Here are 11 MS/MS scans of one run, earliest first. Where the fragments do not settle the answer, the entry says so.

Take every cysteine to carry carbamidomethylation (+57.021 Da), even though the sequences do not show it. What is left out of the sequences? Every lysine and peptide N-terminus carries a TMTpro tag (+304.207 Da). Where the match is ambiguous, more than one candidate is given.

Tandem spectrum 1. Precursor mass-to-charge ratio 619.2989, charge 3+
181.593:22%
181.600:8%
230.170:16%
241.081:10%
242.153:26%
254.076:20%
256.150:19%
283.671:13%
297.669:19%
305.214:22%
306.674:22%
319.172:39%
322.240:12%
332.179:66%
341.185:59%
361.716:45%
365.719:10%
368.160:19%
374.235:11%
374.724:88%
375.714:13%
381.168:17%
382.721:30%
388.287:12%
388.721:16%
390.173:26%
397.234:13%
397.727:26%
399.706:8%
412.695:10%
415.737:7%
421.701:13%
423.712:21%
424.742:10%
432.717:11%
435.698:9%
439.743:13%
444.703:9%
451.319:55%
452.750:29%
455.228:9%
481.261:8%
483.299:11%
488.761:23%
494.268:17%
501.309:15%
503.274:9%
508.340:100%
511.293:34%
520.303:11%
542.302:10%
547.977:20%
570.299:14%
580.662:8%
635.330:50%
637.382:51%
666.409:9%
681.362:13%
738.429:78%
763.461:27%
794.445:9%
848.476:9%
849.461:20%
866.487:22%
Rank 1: S(+79.97)HTS(+79.97)IQTEGK, probability 85%; alternatively S(+79.97)HT(+79.97)SIQTEGK, probability 10%
Calculated mass: 1854.8775 Da
Species: Mus musculus
What each peak is (top candidate): y1 +K 451.32; y2 +G 508.34; y3 +E 637.38; y4 +T 738.43; y5 +Q 866.49; y5-H2O 848.48; y5-NH3 849.46; y5-H2O++ 424.74; b2-H3PO4 511.29; b2-H3PO4++ 256.15; b3-H3PO4++ 306.67; b4-H3PO4++ 390.17; tag ion 305.21

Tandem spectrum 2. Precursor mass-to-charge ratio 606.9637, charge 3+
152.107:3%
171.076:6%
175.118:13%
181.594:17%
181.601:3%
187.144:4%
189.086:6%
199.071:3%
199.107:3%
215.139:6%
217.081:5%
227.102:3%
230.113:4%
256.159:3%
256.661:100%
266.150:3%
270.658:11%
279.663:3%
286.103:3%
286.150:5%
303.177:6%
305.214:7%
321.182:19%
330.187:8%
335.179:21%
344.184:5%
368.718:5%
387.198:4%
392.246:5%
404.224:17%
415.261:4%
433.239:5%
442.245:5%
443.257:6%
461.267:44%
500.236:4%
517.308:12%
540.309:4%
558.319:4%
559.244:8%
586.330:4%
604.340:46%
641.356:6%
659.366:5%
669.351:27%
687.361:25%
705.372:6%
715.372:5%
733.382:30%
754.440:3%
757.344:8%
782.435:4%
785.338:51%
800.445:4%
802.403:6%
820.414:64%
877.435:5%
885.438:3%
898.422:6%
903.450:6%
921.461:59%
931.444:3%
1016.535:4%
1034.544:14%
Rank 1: SS(+79.97)PELTSESLTQR, probability 99%
Calculated mass: 1817.8733 Da
Species: Mus musculus
What each peak is: y1 +R 175.12; y2 +Q 303.18; y3 +T 404.22; y4 +L 517.31; y5 +S 604.34; y6 +E 733.38; y7 +S 820.41; y8 +T 921.46; y9 +L 1034.54; b1 +S 392.25; b2 +S(+79.97) 559.24; b4 +PE 785.34; b5 +L 898.42; y2-NH3 286.15; y3-NH3 387.20; y5-H2O 586.33; y6-H2O 715.37; y7-H2O 802.40; y8-H2O 903.45; y9-H2O 1016.54; b2-H3PO4 461.27; b3-H3PO4 558.32; b4-H3PO4 687.36; b5-H3PO4 800.45; a4 757.34; int TS-H2O 171.08; int LT-CO 187.14; int TS 189.09; int SE-H2O 199.07; int PE-CO 199.11; int LT 215.14; int SE 217.08; int PE 227.10; int TQ 230.11; tag ion 305.21

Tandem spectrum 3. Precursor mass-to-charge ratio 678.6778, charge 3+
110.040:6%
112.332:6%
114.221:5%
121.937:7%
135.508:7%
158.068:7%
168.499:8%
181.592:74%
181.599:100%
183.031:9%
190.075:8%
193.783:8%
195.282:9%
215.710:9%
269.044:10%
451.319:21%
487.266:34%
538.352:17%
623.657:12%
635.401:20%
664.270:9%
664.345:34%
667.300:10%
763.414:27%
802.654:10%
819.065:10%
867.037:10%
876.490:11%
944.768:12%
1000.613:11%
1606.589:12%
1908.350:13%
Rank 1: TEEVLSPDGS(+79.97)PSK, probability 85%; alternatively TEEVLS(+79.97)PDGSPSK, probability 10%
Calculated mass: 2033.0215 Da
Species: Mus musculus
What each peak is (top candidate): y1 +K 451.32; y2 +S 538.35; y3 +P 635.40; b3 +TEE 664.35; b4 +V 763.41; b5 +L 876.49; y7-H3PO4++ 487.27

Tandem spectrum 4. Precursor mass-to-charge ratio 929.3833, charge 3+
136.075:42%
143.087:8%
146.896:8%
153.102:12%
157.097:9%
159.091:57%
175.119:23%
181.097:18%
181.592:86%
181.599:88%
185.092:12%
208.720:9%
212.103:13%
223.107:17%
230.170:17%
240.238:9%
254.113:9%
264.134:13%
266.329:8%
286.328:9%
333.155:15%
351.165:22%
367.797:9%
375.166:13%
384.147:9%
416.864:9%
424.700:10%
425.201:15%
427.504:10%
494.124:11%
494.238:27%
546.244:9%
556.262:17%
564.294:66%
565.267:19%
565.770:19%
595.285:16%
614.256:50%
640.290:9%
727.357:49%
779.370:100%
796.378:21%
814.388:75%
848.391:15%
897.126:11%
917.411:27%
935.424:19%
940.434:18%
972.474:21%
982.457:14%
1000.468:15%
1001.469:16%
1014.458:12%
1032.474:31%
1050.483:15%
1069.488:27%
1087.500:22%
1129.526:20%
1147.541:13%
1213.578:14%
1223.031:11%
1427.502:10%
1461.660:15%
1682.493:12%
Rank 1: GSDYSWSYQT(+79.97)PPSS(+79.97)PSTTMSR, probability 90%; alternatively GSDYSWS(+79.97)YQTPPSS(+79.97)PSTTMSR, probability 5%
Calculated mass: 2785.1304 Da
Species: Mus musculus
What each peak is (top candidate): y1 +R 175.12; y4 +TMS 494.24; y5 +T 595.29; y7 +PS 779.37; y11++ 614.26; b3 +GSD 564.29; b4 +Y 727.36; b5 +S 814.39; b6 +W 1000.47; b7 +S 1087.50; y8-H3PO4 848.39; y8-H3PO4++ 424.70; y9-H3PO4 935.42; y10-H3PO4 1032.47; y11-H3PO4 1129.53; y11-H3PO4++ 565.27; b5-H2O 796.38; b6-H2O 982.46; b7-H2O 1069.49; b10-H3PO4 1461.66; a6 972.47; int PS-CO 157.10; int PS 185.09; immonium Y 136.08; immonium W 159.09; y11-H3PO4++ isotope 565.77; b6 isotope 1001.47

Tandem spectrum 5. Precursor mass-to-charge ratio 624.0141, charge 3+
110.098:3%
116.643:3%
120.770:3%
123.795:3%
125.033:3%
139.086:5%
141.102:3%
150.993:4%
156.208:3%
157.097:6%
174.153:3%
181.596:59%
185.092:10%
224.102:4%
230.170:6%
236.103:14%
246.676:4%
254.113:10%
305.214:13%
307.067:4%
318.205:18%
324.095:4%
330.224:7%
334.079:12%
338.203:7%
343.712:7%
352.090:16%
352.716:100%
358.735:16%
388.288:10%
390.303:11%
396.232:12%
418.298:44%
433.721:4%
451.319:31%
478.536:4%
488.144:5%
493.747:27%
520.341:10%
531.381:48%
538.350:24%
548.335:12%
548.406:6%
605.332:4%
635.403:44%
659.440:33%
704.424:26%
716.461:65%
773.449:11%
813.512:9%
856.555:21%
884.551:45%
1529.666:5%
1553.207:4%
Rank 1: LLQGPAPSS(+79.97)PSK, probability 98%
Calculated mass: 1869.0258 Da
Species: Mus musculus
What each peak is: y1 +K 451.32; y2 +S 538.35; y3 +P 635.40; y3++ 318.21; y6++ +PSS(+79.97) 493.75; b1 +L 418.30; b2 +L 531.38; b3 +Q 659.44; b4 +G 716.46; b5 +P 813.51; b6 +A 884.55; y2-H2O 520.34; y4-H3PO4 704.42; y4-H3PO4++ 352.72; y5-H3PO4++ 396.23; a1 390.30; a6 856.56; int PS-CO 157.10; int PS 185.09; int PSS(+79.97)-H2O 334.08; int PSS(+79.97) 352.09; tag ion 305.21

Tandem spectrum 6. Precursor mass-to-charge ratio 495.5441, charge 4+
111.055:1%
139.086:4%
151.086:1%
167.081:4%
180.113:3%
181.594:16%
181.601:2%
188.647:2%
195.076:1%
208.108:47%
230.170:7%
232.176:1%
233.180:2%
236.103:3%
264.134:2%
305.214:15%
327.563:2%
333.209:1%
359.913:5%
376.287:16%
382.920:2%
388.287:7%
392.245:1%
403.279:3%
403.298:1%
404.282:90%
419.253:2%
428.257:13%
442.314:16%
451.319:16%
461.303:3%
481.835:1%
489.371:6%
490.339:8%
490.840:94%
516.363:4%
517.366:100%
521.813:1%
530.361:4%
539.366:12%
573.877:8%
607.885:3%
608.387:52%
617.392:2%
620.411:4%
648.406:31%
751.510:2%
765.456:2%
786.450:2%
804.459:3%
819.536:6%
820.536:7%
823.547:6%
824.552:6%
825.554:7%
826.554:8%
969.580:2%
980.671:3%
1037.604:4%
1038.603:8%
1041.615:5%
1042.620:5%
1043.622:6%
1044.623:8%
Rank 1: VLMSS(+79.97)PPKK, probability 98%
Calculated mass: 1978.1508 Da
Species: Mus musculus
What each peak is: y1 +K 451.32; y2++ +K 442.31; y3 +P 980.67; y3++ 490.84; y3+++ 327.56; y4++ +P 539.37; y4+++ 359.91; b1 +V 404.28; b2 +L 517.37; b3 +M 648.41; y5-H3PO4++ 573.88; y6-H3PO4++ 617.39; b5-H3PO4 804.46; a1 376.29; a2 489.37; a3 620.41; int PK 530.36; tag ion 305.21

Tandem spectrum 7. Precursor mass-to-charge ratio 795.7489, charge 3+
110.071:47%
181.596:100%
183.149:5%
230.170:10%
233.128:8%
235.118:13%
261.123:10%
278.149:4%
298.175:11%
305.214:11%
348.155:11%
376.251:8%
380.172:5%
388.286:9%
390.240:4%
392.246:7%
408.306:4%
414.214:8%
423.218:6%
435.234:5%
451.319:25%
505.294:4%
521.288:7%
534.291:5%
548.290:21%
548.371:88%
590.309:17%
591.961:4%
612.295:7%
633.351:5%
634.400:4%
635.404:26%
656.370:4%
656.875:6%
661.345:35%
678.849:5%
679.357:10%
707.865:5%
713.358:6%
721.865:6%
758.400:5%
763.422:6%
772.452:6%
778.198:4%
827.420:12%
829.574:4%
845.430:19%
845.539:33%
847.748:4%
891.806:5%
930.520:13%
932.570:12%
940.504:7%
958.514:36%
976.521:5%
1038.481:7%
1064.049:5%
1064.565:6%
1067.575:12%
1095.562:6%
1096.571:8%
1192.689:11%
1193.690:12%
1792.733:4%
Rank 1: SES(+79.97)APSLHPYSPLSPK, probability 75%; alternatively SESAPS(+79.97)LHPYSPLSPK, probability 25%
Species: Mus musculus
What each peak is (top candidate): y1 +K 451.32; y2 +P 548.37; y3 +S 635.40; y5 +PL 845.54; y6 +S 932.57; y8 +PY 1192.69; b1 +S 392.25; b2 +E 521.29; y9-H2O++ 656.37; b3-H3PO4 590.31; b4-H3PO4 661.35; b5-H3PO4 758.40; b6-H3PO4 845.43; b7-H3PO4 958.51; b7-H2O 1038.48; b8-H3PO4++ 548.29; b11-H3PO4++ 721.87; int PY-CO 233.13; int HP 235.12; int PY 261.12; int PSL 298.18; int PYS 348.16; int PSLH 435.23; immonium H 110.07; tag ion 305.21; y9-H2O++ isotope 656.88; y8 isotope 1193.69

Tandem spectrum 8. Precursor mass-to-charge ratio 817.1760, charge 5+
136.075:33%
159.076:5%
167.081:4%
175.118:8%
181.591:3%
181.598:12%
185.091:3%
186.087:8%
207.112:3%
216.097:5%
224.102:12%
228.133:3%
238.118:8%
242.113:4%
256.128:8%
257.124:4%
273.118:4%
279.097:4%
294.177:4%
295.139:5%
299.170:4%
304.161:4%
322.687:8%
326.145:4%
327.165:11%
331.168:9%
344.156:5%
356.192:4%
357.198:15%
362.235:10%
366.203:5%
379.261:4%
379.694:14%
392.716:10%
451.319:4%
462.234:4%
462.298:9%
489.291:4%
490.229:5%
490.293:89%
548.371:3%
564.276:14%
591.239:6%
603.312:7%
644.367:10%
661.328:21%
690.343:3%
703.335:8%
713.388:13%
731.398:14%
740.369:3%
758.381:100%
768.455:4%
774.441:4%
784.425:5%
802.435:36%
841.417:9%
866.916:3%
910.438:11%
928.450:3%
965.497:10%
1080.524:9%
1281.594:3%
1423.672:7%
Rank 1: GQPGSAYDGTGQPSAAYLSMSQGAVANANST(+79.97)PPPYER, probability 75%; alternatively GQPGSAYDGTGQPSAAYLSMSQGAVANANS(+79.97)TPPPYER, probability 10%
Species: Mus musculus
What each peak is (top candidate): y1 +R 175.12; y2 +E 304.16; y4 +PY 564.28; y5 +P 661.33; y5++ 331.17; y6 +P 758.38; y6++ 379.69; b1 +G 362.24; b2 +Q 490.29; b4 +PG 644.37; b5 +S 731.40; b6 +A 802.44; b7 +Y 965.50; b8 +D 1080.52; b12 1423.67; y6-H2O 740.37; y7-H3PO4 841.42; y8-H3PO4 928.45; b5-H2O 713.39; b6-H2O 784.43; a2 462.30; a6 774.44; int SA 159.08; int PS-H2O 167.08; int PS 185.09; int GQ 186.09; int SQ 216.10; int PGS-H2O 224.10; int GAV 228.13; int PSA-H2O 238.12; int PGS 242.11; int PSA 256.13; int QGA 257.12; int SQG 273.12; int YD 279.10; int GAVA 299.17; int PSAA 327.17; int GTGQ 344.16; int QGAV 356.19; int PSAAY 490.23; int PGSAYD 591.24; int PSAAYL 603.31; immonium Y 136.08

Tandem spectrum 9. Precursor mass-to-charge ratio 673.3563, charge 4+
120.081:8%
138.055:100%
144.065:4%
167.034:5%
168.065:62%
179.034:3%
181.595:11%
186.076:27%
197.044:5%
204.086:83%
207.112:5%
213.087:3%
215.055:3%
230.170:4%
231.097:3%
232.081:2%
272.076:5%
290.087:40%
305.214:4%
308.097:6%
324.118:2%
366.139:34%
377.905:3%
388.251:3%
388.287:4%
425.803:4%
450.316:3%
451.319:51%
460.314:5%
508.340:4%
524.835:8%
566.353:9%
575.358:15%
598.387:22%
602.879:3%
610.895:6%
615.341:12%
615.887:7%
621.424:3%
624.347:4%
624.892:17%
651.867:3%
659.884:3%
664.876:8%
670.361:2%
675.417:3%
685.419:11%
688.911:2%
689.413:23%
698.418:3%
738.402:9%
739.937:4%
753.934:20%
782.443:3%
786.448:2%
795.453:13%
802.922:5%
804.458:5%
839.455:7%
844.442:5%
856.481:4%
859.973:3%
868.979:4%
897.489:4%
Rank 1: KLS(+79.97)ETVEETEGNSFK, probability 99%
Calculated mass: 2689.4033 Da
Species: Mus musculus
What each peak is: y1 +K 451.32; y2 +F 598.39; y3 +S 685.42; y5 +GN 856.48; b2++ +KL 425.80; b5++ +S(+79.97)ET 624.35; b7++ +VE 738.40; b8++ +E 802.92; y5-NH3 839.46; b3-H3PO4++ 460.31; b4-H3PO4++ 524.84; b5-H3PO4++ 575.36; b5-H2O++ 615.34; b6-H3PO4++ 624.89; b6-H2O++ 664.88; b7-H3PO4++ 689.41; b8-H3PO4++ 753.93; b9-H3PO4++ 804.46; b9-H2O++ 844.44; b10-H3PO4++ 868.98; b11-H3PO4++ 897.49; immonium F 120.08; tag ion 305.21

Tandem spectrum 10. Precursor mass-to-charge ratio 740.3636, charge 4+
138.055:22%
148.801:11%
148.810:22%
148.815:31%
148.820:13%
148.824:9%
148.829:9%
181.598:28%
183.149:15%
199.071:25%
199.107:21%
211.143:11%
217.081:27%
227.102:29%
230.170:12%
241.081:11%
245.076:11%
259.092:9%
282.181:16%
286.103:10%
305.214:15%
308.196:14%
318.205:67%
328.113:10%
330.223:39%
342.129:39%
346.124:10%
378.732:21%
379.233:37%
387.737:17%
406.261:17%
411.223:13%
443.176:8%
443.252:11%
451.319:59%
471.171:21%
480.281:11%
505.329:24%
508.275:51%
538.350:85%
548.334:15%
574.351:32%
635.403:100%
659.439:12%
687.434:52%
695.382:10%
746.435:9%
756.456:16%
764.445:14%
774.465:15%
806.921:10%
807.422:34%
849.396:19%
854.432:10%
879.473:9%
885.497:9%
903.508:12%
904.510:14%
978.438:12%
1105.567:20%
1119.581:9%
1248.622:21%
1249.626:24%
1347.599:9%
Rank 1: TVS(+79.97)ISESEEPPLAEPEDEPSK, probability 98%
Calculated mass: 2957.4292 Da
Species: Mus musculus
What each peak is: y1 +K 451.32; y2 +S 538.35; y3 +P 635.40; y3++ 318.21; y4 +E 764.45; y5 +D 879.47; y7 +PE 1105.57; y12++ 806.92; b1 +T 406.26; b2 +V 505.33; y4-H2O 746.44; b3-H3PO4 574.35; b4-H3PO4 687.43; b5-H3PO4 774.47; b5-H2O 854.43; b6-H3PO4 903.51; b8-H3PO4 1119.58; b9-H3PO4 1248.62; int PL-CO 183.15; int SE-H2O 199.07; int EP-CO 199.11; int PL 211.14; int SE 217.08; int EP 227.10; int EE-H2O 241.08; int ED 245.08; int EE 259.09; int PLA 282.18; int PPL 308.20; int ESE-H2O 328.11; int PED 342.13; int ESE 346.12; int PPLA 379.23; int PLAE 411.22; int SEEP 443.18; int EPED 471.17; int PPLAE 508.28; tag ion 305.21; b9-H3PO4 isotope 1249.63

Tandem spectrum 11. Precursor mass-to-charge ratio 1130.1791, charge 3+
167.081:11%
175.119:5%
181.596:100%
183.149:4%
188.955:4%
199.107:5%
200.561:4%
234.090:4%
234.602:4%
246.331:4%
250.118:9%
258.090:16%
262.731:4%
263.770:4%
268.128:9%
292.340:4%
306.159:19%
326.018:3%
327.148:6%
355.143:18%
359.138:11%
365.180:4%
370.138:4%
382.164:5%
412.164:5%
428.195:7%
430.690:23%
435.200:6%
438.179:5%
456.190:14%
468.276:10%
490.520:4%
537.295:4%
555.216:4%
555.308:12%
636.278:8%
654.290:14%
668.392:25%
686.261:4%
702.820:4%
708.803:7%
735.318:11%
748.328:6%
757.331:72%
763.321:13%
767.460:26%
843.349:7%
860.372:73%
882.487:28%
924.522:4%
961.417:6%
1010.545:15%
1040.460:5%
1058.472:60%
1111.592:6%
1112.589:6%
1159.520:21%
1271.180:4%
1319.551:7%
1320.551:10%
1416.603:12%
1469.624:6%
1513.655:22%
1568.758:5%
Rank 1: YSLVDQTSGDQS(+79.97)PLPPCTPTPPCAEMR, probability 70%; alternatively YSLVDQTS(+79.97)GDQSPLPPCTPTPPCAEMR, probability 25%
Species: Mus musculus
What each peak is (top candidate): y1 +R 175.12; y2 +M 306.16; y3 +E 435.20; y6 +PCA 763.32; y6++ 382.16; y7 +P 860.37; y7++ 430.69; y8 +T 961.42; y9 +P 1058.47; y10 +T 1159.52; y11 +C 1319.55; y12 +P 1416.60; y12++ 708.80; y13 +P 1513.66; y13++ 757.33; b1 +Y 468.28; b2 +S 555.31; b3 +L 668.39; b4 +V 767.46; b5 +D 882.49; b6 +Q 1010.55; b7 +T 1111.59; y7-NH3 843.35; y9-H2O 1040.46; y13-H2O++ 748.33; b2-H2O 537.30; int TP 199.11; int PC 258.09; int PPC 355.14; int PCT 359.14; int PPCT 456.19; int PPCTPT 654.29; int PPCAEM 686.26; b7 isotope 1112.59; y11 isotope 1320.55

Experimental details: The material is from Mus musculus. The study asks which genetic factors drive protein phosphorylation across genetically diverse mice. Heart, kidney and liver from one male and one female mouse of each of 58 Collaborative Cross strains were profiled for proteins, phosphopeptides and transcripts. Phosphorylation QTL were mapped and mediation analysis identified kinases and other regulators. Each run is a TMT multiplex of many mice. Experimental condition: strain: Collaborative Cross strains (mixed in multiplex); material: heart; treatment: fasted 6 hours; extract: Fe-NTA phosphopeptide enrichment; multiplexed samples: male and female mice of 58 Collaborative Cross strains plus pooled reference. Digestion protease: trypsin. The method of fragmentation was HCD.